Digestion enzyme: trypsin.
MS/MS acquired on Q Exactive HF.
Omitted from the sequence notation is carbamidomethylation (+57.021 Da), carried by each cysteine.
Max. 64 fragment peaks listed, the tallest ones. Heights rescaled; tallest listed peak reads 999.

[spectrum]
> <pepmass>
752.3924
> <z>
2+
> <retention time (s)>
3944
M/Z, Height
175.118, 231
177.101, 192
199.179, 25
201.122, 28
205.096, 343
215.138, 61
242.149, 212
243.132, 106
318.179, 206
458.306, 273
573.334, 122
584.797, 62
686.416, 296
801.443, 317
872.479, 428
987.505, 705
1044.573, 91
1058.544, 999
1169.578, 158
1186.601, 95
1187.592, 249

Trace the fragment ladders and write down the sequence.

With a charge of 2+, the precursor at m/z 752.3924 amounts to 1502.770 Da as a neutral molecule.

y ions read from the C-terminal end; the starting point is water plus a proton (19.018):
y1 175.118: +156.100 = R
y(n) 458.306: +283.188 = an unread stretch
y(n) 573.334: +115.028 = D
y(n) 686.416: +113.082 = L/I
y(n) 801.443: +115.027 = D
y(n) 872.479: +71.036 = A
y(n) 987.505: +115.026 = D
y(n) 1058.544: +71.039 = A
y(n) 1186.601: +128.057 = Q
Remainder from the last y ion to MH+: 317.18 = an unread stretch

In the b series, reading runs from the N-terminus and begins at a proton (1.007):
b2 205.096: +204.089 = possibly F + G (order not shown)
b3 318.179: +113.083 = L/I

Partial sequence: [204.089 Da]LQADADLD[283.188 Da]R. L is written for L/I.

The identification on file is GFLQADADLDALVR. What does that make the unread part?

- GF: calculated 204.090, observed 204.089
- ALV: calculated 283.190, observed 283.188
Its calculated mass is 1502.773 Da, and the precursor gives 1502.770.

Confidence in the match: confident, 99%
Fragment ions: y1 = 175.118, y4 = 458.306, y5 = 573.334, y6 = 686.416, y7 = 801.443, y8 = 872.479, y9 = 987.505, y10 = 1058.544, y11 = 1186.601, b2 = 205.096, b3 = 318.179, y11-NH3 = 1169.578, y11-H2O^2 = 584.797, a2 = 177.101, int. LQ = 242.149